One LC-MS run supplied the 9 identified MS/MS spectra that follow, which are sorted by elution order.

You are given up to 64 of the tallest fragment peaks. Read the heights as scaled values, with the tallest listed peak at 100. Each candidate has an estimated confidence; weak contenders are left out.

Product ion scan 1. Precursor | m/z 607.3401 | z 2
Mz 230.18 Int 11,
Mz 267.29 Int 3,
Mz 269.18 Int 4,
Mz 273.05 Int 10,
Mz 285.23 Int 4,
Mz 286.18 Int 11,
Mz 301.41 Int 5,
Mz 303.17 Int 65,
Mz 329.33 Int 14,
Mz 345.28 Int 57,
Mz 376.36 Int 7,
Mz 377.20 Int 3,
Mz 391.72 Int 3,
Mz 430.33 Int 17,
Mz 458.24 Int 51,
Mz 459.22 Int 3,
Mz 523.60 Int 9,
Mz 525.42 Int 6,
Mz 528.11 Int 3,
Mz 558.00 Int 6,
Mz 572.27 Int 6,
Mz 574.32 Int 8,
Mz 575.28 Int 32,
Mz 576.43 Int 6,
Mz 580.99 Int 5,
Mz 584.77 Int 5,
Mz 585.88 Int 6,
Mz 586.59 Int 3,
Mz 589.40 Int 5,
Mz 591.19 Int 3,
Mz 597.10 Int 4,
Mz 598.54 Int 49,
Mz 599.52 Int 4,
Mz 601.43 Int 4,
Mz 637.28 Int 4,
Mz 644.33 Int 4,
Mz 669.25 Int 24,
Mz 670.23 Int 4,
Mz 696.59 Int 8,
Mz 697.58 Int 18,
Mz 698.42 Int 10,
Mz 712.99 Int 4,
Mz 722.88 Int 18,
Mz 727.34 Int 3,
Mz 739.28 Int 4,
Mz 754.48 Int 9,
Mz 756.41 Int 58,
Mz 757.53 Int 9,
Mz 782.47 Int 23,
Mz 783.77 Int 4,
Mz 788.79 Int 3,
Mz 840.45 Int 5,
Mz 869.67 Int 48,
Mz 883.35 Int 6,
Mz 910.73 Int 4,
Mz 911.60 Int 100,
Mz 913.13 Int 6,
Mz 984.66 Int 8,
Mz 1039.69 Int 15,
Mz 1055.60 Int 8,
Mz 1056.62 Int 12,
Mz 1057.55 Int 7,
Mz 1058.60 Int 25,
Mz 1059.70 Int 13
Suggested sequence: (tmt)-DIPNLEQR
Estimated confidence: confident, 99%
Other candidates: none in contention
Explained intensity: 62%; Protein match: Disheveled-associated activator of morphogenesis 1 (PAPYR_9395, A0ABQ8U8J3)
What each peak is: b6 (911.60) | y2 (303.17) | y6 (756.41) | b1 (345.28) | b2 (458.24) | precursor-H2O^2 (598.54) | y7 (869.67) | b4 (669.25) | b5 (782.47) | a2 (430.33) | b7 (1039.69) | y2-NH3 (286.18) | y4^2 (273.05) | y6+i (757.53) | a5 (754.48) | b4+i (670.23) | y2-H2O (285.23) | b2+i (459.22)

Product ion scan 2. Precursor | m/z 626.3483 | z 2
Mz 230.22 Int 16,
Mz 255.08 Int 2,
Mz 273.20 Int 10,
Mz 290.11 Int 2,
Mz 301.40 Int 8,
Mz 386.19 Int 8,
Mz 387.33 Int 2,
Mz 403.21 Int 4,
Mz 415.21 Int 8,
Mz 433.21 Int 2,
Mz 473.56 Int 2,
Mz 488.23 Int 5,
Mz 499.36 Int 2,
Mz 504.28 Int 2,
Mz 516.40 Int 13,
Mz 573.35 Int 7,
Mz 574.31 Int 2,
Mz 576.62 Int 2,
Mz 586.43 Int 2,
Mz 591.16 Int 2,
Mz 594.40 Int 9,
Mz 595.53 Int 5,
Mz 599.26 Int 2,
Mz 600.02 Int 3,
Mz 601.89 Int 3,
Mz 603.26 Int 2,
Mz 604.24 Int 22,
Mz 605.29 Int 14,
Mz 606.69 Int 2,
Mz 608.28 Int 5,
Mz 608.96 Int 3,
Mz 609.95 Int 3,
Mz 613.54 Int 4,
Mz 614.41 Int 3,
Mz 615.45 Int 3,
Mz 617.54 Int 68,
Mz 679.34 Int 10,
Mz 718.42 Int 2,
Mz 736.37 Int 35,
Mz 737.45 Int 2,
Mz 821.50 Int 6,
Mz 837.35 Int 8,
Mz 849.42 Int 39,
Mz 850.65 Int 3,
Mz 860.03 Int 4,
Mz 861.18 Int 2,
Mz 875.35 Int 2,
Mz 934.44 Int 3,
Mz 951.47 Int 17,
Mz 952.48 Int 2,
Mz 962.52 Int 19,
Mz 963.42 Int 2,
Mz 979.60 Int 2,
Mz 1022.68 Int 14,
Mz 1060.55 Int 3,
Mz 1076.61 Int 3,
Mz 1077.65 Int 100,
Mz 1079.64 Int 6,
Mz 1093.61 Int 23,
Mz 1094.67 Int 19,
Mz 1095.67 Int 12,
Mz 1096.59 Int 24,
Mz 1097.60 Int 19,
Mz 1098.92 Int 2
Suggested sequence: (tmt)-ANTYGILDR
Estimated confidence: confident, 99%
Other candidates: none in contention
Explained intensity: 59%; Protein match: ceramide glucosyltransferase (PAPYR_7177, A0ABQ8UHK1)
What each peak is: b8 (1077.65) | precursor-H2O^2 (617.54) | b6 (849.42) | y6 (736.37) | b7 (962.52) | y8 (951.47) | b3 or y4 (516.40) | b4 (679.34) | a1 (273.20) | y3-NH3 (386.19) | b2 (415.21) | y7 (837.35) | y5 (573.35) | a6 (821.50) | a3 (488.23) | y3 (403.21) | y8-NH3 (934.44) | b8-NH3 (1060.55) | b7+i (963.42) | y6+i (737.45) | y2 (290.11) | y5+i (574.31) | y8+i (952.48)

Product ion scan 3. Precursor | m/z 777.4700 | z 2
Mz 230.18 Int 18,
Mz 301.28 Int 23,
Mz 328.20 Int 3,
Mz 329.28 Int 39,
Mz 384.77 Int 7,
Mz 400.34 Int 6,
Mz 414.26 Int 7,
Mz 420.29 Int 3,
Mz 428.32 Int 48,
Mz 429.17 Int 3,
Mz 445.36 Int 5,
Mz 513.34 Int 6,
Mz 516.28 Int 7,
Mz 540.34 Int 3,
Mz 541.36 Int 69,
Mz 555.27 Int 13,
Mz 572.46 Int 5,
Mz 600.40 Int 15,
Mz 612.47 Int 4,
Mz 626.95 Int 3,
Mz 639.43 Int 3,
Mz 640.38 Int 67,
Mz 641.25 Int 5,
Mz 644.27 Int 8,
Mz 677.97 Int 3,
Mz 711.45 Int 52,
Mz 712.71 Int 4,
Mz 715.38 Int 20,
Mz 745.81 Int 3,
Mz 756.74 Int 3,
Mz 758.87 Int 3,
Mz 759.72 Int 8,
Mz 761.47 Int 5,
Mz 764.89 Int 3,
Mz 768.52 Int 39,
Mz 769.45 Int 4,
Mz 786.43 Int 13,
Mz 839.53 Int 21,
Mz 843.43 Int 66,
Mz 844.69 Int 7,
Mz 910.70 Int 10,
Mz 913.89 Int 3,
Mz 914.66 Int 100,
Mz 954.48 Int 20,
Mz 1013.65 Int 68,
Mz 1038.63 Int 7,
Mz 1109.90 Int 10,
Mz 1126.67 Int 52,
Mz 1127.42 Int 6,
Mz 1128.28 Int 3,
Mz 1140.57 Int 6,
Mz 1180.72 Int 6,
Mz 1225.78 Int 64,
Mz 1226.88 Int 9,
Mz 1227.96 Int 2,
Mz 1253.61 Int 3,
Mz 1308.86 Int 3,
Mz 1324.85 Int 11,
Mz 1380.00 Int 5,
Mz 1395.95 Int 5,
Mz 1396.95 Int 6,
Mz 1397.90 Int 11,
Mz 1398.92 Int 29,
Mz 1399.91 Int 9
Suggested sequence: (tmt)-VVLVAGAAQAAQAR
Estimated confidence: confident, 99%
Other candidates: none in contention
Explained intensity: 74%; Protein match: Linear gramicidin synthase subunit C (PAPYR_2616, A0ABQ8UQN4)
What each peak is: y10 (914.66) | b3 (541.36) | y11 (1013.65) | b4 (640.38) | y9 (843.43) | y13 (1225.78) | y12 (1126.67) | b5 (711.45) | b2 (428.32) | b1 (329.28) | a1 (301.28) | b7 (839.53) | y7 (715.38) | y8 (786.43) | b8 (910.70) | b10 (1109.90) | y13+i (1226.88) | y6 (644.27) | b9 (1038.63) | y5 (516.28) | a3 (513.34) | b11 (1180.72) | a2 (400.34) | y4 (445.36) | b4+i (641.25) | a4 (612.47) | b2+i (429.17) | b12 (1308.86)

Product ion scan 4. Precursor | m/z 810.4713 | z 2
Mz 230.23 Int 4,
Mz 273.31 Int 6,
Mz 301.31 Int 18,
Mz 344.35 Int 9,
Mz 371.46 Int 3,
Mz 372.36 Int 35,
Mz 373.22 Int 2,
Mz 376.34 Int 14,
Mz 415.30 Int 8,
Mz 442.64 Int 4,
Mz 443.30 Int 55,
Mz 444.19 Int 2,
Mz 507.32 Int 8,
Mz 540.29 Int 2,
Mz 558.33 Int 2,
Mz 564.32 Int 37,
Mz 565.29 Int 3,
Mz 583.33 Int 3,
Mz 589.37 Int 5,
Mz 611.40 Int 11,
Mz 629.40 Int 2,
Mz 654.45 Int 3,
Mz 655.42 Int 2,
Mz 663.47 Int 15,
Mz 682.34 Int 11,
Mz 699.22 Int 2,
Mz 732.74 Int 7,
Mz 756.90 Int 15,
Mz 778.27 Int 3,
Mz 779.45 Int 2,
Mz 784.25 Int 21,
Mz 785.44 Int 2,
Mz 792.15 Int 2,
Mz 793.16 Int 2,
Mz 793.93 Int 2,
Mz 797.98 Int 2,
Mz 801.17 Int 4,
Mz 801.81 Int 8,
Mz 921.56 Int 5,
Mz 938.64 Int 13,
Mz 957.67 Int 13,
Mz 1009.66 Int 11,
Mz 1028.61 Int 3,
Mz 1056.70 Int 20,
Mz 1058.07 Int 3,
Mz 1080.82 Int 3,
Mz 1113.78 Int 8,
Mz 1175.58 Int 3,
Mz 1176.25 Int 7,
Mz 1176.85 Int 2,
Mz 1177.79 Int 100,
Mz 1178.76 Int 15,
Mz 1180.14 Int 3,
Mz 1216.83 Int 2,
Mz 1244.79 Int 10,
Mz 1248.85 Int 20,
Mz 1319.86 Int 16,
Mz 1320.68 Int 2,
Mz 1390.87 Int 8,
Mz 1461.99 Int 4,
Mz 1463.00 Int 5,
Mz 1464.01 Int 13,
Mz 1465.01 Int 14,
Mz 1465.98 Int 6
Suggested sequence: (tmt)-AAAPAAQFVGMK(tmt)
Estimated confidence: confident, 99%
Other candidates: none in contention
Explained intensity: 73%; Protein match: valine--tRNA ligase (PAPYR_5117, A0ABQ8UM49)
What each peak is: y9 (1177.79) | b3 (443.30) | y3 (564.32) | b2 (372.36) | y10 (1248.85) | b9 (1056.70) | b1 (301.31) | y11 (1319.86) | y9+i (1178.76) | y4 (663.47) | y1 (376.34) | b8 (957.67) | y6 (938.64) | y7 (1009.66) | b5 (611.40) | b11 (1244.79) | a2 (344.35) | b10 (1113.78) | a3 (415.30) | y2 (507.32) | a1 (273.31) | y9^2 (589.37) | y6-NH3 (921.56) | y8 (1080.82) | a6 (654.45) | a9 (1028.61) | y3+i (565.29) | b2+i (373.22) | a11 (1216.83) | b3+i (444.19) | y11+i (1320.68)

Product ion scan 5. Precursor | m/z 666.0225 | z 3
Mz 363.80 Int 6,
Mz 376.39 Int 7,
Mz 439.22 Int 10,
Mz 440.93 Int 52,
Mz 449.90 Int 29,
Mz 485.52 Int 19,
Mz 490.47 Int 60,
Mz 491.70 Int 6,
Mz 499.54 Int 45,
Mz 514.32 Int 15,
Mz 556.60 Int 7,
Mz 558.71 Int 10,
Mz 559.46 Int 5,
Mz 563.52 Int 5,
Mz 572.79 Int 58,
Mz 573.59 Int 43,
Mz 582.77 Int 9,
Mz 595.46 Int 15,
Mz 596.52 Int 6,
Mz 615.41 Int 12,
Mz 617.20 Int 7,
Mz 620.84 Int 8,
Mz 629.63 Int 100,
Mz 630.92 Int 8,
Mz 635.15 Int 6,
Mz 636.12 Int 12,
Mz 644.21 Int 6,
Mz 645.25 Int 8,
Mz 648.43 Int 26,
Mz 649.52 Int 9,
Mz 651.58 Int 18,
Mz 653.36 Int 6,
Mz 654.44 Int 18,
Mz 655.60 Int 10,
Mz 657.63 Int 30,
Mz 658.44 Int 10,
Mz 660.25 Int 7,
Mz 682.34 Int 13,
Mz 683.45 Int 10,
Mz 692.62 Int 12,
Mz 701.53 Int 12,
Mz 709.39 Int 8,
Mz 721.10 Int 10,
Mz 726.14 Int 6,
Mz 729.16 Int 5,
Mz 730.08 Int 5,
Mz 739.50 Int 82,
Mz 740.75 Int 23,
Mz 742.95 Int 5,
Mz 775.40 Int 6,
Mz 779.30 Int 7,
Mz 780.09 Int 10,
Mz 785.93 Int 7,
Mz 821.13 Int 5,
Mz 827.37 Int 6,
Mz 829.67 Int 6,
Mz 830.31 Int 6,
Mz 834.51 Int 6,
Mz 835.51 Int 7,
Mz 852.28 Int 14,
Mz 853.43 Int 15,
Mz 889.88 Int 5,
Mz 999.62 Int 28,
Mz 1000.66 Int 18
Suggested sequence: (tmt)-FHPDATVFLGSGVTYR
Estimated confidence: confident, 99%
Other candidates: none in contention
Explained intensity: 45%; Protein match: Esterase (PAPYR_9191, A0ABQ8UEH1)
What each peak is: b9^2 (629.63) | y7 (739.50) | b8^2 (572.79) | b7^2 (499.54) | b6^2 (449.90) | y9 (999.62) | y9+i (1000.66) | b2 (514.32) | y5 (595.46) | y6 (682.34) | b11^2 (701.53) | b11-H2O^2 (692.62) | y12^2 (636.12) | y3 (439.22) | b12-H2O^2 (721.10) | y5+i (596.52)

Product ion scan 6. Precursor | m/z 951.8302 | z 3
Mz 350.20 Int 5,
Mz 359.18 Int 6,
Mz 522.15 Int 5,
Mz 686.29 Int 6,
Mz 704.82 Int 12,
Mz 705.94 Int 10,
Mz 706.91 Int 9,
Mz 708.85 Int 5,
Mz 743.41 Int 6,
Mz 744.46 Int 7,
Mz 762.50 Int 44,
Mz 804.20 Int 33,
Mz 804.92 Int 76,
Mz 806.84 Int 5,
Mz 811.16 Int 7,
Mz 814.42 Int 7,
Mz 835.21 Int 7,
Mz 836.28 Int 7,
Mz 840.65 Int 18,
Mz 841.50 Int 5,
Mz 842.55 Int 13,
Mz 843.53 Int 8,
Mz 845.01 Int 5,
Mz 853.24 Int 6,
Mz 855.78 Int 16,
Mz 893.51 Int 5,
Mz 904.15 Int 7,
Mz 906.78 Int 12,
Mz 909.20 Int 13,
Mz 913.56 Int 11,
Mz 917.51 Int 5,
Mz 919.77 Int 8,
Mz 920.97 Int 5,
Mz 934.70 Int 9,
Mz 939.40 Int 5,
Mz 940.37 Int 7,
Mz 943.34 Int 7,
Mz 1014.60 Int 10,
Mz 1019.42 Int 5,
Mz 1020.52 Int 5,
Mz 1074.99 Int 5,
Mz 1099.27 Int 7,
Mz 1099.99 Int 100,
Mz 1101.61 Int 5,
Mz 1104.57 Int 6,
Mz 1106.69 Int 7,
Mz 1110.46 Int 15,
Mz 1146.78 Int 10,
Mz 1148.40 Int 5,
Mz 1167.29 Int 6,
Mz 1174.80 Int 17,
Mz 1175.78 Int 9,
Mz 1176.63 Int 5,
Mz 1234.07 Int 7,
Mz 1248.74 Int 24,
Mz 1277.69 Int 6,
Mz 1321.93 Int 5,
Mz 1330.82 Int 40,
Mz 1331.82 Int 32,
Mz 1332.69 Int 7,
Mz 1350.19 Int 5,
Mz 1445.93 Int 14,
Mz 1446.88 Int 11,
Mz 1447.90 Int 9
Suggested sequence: (tmt)-ASIGQGVATC(cam)PHDPLTLAEALYPSR
Estimated confidence: confident, 99%
Other candidates: none in contention
Explained intensity: 40%; Protein match: Nucleoside hydrolase (PAPYR_8496, A0ABQ8UEM3)
What each peak is: b13^2 (762.50) | y12 (1330.82) | y12+i (1331.82) | y15^2 (840.65) | b10 (1174.80) | b20^2 (1110.46) | y13 (1445.93) | b16-H2O^2 (909.20) | b7 (842.55) | y8 (906.78) | b12^2 or y19^3 (704.82) | b8 (913.56) | y13+i (1446.88) | b9 (1014.60) | a10 (1146.78) | b10+i (1175.78) | b7+i (843.53) | b14^2 (811.16) | y3 (359.18) | b6 (743.41) | b5 (686.29) | y9 (1019.42)

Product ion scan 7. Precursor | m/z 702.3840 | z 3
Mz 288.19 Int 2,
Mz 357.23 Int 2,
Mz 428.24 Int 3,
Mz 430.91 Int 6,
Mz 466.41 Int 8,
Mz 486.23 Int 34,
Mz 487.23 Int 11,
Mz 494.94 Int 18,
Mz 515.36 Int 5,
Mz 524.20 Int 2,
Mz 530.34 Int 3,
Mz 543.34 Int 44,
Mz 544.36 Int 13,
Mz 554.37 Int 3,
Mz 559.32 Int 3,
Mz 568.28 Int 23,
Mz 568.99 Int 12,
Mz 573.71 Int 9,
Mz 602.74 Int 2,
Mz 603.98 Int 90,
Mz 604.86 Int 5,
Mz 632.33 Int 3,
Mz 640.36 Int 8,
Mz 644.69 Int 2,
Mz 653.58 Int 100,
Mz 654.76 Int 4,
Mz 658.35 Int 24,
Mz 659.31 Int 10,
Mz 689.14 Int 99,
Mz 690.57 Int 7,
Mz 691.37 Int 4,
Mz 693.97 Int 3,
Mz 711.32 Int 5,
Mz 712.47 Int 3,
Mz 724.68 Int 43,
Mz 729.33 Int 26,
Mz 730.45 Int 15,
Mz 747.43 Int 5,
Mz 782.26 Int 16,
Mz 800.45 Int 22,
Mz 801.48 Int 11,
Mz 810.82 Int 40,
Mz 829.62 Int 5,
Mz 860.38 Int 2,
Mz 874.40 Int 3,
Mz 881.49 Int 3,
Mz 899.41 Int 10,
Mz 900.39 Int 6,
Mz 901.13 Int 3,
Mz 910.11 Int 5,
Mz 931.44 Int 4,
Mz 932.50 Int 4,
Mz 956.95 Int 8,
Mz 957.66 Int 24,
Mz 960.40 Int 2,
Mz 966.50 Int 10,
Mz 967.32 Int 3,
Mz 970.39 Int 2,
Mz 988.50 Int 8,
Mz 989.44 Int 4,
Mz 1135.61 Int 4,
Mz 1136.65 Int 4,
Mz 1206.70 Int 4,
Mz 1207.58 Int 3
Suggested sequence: (tmt)-ANFANLAGFAVAADGPTIR
Estimated confidence: confident, 99%
Other candidates: none in contention
Explained intensity: 83%; Protein match: Eukaryotic translation initiation factor 2A (PAPYR_1097, A0ABQ8UXZ4)
What each peak is: b11^2 (653.58) | b12^2 (689.14) | b10^2 (603.98) | y5 (543.34) | b13^2 (724.68) | b15^2 (810.82) | y4 (486.23) | y7 (729.33) | y6 (658.35) | b9^2 (568.28) | y8 (800.45) | b8^2 (494.94) | b14^2 or y8-H2O (782.26) | y7+i (730.45) | y5+i (544.36) | y4+i (487.23) | y8+i (801.48) | y9 (899.41) | y6+i (659.31) | b18^2 (966.50) | b8 (988.50) | b18-H2O^2 (956.95) | y6-H2O (640.36) | y7-H2O (711.32) | b5 (747.43) | b8+i (989.44) | b10 (1206.70) | b9 (1135.61) | b9+i (1136.65) | b7 (931.44) | y7-H2O+i (712.47) | b10+i (1207.58) | y9-H2O (881.49) | y2 (288.19) | b6 (860.38)

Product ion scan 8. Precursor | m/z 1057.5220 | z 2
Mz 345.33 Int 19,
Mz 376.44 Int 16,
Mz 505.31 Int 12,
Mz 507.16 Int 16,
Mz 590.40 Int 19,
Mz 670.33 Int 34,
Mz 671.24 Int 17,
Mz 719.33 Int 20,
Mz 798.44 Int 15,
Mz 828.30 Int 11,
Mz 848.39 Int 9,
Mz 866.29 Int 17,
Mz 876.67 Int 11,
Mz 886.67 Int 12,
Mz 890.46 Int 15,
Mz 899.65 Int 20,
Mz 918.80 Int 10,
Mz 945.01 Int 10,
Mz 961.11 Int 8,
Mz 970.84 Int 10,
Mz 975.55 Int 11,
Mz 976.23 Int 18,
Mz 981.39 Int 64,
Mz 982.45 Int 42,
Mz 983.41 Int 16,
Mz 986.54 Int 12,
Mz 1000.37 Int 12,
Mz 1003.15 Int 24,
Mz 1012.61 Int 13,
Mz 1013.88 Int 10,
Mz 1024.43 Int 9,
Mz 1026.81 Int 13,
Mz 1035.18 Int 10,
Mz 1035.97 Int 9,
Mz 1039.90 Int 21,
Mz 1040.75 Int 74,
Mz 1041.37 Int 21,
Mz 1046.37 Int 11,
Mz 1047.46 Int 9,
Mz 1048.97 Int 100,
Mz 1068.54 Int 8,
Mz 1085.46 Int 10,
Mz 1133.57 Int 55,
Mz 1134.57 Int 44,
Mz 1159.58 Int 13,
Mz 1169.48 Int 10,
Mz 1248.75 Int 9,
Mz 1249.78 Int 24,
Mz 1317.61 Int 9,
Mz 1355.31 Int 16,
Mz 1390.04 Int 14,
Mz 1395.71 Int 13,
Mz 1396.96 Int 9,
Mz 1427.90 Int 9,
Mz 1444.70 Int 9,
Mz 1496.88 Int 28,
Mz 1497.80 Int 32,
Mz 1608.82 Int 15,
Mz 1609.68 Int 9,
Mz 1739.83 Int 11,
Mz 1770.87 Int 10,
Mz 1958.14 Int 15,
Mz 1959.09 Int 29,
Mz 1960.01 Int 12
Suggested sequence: (tmt)-DC(cam)ITFDSFTQYMK(tmt)
Estimated confidence: confident, 99%
Other candidates: none in contention
Explained intensity: 53%; Protein match: Alpha-actinin A (PAPYR_10900, A0ABQ8U4V7)
What each peak is: precursor-H2O^2 (1048.97) | b6 (981.39) | y7 (1133.57) | y7+i (1134.57) | b6+i (982.45) | y3 (670.33) | y10+i (1497.80) | y10 (1496.88) | y5 (899.65) | b4 (719.33) | b1 (345.33) | a3 (590.40) | y3+i (671.24) | b5 (866.29) | y1 (376.44) | y2 (507.16) | y4 (798.44) | y9 (1395.71) | b2 (505.31) | y6 (1046.37) | b10 (1444.70) | y8 (1248.75) | b5-H2O (848.39) | y6+i (1047.46) | b7 (1068.54)

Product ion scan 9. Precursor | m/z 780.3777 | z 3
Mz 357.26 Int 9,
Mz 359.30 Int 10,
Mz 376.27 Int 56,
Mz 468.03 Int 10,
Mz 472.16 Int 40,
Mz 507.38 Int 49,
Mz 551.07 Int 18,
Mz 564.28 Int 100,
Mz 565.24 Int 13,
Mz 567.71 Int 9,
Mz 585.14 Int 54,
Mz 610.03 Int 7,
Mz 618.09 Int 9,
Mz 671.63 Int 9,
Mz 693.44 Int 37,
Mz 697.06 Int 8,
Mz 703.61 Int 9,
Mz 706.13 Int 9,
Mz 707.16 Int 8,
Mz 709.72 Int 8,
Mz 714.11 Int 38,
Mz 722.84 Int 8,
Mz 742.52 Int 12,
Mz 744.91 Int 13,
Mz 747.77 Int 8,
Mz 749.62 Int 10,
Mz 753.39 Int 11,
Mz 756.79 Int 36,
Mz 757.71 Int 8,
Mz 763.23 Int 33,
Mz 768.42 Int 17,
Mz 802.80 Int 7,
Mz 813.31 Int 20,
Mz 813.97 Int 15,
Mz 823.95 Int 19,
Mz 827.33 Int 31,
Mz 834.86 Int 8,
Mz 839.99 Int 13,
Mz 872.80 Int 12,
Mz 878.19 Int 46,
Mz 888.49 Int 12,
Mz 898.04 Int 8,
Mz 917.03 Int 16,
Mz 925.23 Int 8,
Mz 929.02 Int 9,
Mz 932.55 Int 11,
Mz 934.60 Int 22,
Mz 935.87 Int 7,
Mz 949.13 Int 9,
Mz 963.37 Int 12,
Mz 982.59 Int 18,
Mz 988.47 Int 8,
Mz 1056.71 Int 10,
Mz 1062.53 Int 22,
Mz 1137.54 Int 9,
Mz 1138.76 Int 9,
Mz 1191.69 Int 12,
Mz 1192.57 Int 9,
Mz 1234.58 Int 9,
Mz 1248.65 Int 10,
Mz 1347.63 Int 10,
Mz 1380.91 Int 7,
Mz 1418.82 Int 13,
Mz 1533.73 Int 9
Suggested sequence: (ac)-ADQDIEIDYEIADLEGMK(tmt)
Estimated confidence: confident, 99%
Other candidates: none in contention
Explained intensity: 63%; Protein match: Uncharacterized protein (PAPYR_10568, A0ABQ8U9W2)
What each peak is: y3 (564.28) | y1 (376.27) | b5 (585.14) | y2 (507.38) | y13^2 (878.19) | b4 (472.16) | b6 (714.11) | y4 (693.44) | y11^2 (756.79) | b7 (827.33) | y14^2 (934.60) | y12^2 (813.31) | b14^2 (823.95) | b17^2 (982.59) | b16^2 (917.03) | b12 (1418.82) | y3+i (565.24) | b15^2 (888.49) | b11 (1347.63) | y1-NH3 (359.30) | y9 or b10 (1234.58) | b13 (1533.73) | b3 (357.26) | y9^2 or b10^2 (618.09) | b12^2 (709.72) | y11-H2O^2 (747.77) | b6-NH3 (697.06)

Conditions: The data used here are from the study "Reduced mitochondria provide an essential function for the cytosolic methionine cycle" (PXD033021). Taxon: Paratrimastix pyriformis. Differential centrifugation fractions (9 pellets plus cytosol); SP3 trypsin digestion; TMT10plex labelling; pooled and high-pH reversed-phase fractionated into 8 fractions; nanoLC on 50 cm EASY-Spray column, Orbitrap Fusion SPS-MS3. Sample details: material: cells; tmt channels: differential centrifugation subcellular fractions (LOPIT). Proteolysis: trypsin. Fragment spectra were generated by CID and measured on Orbitrap Fusion. Low-resolution MS/MS; allow 0.5 m/z on fragment masses.